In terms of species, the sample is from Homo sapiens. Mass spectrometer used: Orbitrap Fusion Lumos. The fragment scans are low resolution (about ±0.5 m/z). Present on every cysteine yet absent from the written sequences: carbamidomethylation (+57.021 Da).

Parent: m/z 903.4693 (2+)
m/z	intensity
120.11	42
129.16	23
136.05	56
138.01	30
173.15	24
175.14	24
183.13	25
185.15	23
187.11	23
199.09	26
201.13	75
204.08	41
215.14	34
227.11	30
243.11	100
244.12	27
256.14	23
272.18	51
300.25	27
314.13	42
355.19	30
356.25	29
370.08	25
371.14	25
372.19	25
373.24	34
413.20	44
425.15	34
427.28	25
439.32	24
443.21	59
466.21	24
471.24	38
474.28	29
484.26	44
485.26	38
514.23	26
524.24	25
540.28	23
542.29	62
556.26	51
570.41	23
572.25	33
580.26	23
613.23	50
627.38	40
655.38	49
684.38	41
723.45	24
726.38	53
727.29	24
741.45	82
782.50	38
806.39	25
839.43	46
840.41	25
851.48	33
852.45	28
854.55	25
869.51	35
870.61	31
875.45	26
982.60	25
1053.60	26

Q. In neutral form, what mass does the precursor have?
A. The calculation (m/z − 1.00728) × 2 returns 1804.924 Da.

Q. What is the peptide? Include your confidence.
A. IEIEAVAIQGPLTTAS(ph)L 0.95

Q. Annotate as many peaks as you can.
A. 201.13 (y_2-H3PO4), 215.14 (a_2), 243.11 (b_2), 272.18 (y_3-H3PO4), 356.25 (b_3), 370.08 (y_3), 373.24 (y_4-H3PO4), 471.24 (y_4), 474.28 (y_5-H3PO4), 556.26 (b_5), 572.25 (y_5), 627.38 (a_6), 655.38 (b_6), 684.38 (y_7-H3PO4), 726.38 (b_7), 727.29 (b_7 isotope), 741.45 (y_8-H3PO4), 782.50 (y_7), 839.43 (y_8), 840.41 (y_8 isotope), 854.55 (prec-H3PO4^2), 869.51 (y_9-H3PO4), 982.60 (y_10-H3PO4), 1053.60 (y_11-H3PO4)

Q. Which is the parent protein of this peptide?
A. 2-iminobutanoate/2-iminopropanoate deaminase (RIDA, P52758), residues 121 to 137.

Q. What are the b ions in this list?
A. b2, b3, b5, b6 and b7.